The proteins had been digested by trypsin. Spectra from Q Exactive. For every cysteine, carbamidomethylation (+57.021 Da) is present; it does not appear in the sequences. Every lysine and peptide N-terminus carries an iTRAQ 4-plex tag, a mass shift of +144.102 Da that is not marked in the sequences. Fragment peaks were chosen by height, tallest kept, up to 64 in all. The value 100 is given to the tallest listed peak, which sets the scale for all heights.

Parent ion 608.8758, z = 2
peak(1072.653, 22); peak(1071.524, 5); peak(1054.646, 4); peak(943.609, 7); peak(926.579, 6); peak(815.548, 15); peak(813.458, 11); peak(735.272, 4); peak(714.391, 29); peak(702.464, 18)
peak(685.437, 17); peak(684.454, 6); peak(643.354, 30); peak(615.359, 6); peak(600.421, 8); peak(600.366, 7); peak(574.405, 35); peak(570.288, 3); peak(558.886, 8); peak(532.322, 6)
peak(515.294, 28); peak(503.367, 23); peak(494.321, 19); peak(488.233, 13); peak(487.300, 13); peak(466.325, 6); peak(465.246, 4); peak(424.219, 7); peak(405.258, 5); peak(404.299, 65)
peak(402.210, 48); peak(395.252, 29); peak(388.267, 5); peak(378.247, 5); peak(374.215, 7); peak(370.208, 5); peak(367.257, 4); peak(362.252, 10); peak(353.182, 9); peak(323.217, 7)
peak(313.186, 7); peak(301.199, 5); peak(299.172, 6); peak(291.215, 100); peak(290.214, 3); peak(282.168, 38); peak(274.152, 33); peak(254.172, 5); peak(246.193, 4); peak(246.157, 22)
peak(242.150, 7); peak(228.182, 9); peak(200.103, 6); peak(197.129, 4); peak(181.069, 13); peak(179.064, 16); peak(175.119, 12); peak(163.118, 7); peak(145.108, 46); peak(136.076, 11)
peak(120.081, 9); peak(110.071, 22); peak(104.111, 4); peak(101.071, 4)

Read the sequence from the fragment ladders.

Charge 2+ and m/z 608.8758 put the neutral mass of the precursor at 1215.737 Da.

With water plus a proton (19.018) as the starting point, the y ladder from the C-terminus reads:
y1 291.215: +272.197 = K(+144.10)
y2 404.299: +113.084 = L/I
y3 503.367: +99.068 = V
y4 574.405: +71.038 = A
y5 702.464: +128.059 = Q
y6 815.548: +113.084 = L/I
y7 943.609: +128.061 = Q
Intact peptide (MH+) less the final y ion: 273.14 = E with the terminal +144.10

b series, read from the N-terminus, beginning at a proton (1.007):
b1 274.152: +273.145 = E with the terminal +144.10
b2 402.210: +128.058 = Q
b3 515.294: +113.084 = L/I
b4 643.354: +128.060 = Q
b5 714.391: +71.037 = A
b6 813.458: +99.067 = V
Last b ion to MH+ minus water: 385.28 = a gap (could be K(+144.10) + L/I, in either order)

For the matched peptide, EQLQAVLK, the calculated mass is 1215.743 Da. The steps do not tell L from I, so the letters chosen there are not shown by the ladders.

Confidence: very high
Fragment assignments: 101.071 -> imm. Q, 145.108 -> cleaved tag, 200.103 -> internal-QA, 242.150 -> internal-QL, 246.157 -> a1, 274.152 -> b1, 291.215 -> y1, 299.172 -> internal-QAV, 313.186 -> internal-LQA, 370.208 -> internal-QLQ, 374.215 -> a2, 402.210 -> b2, 404.299 -> y2, 487.300 -> a3, 503.367 -> y3, 515.294 -> b3, 574.405 -> y4, 600.366 -> prec-NH3++, 615.359 -> a4, 643.354 -> b4, 685.437 -> y5-NH3, 702.464 -> y5, 714.391 -> b5, 813.458 -> b6, 815.548 -> y6, 926.579 -> y7-NH3, 943.609 -> y7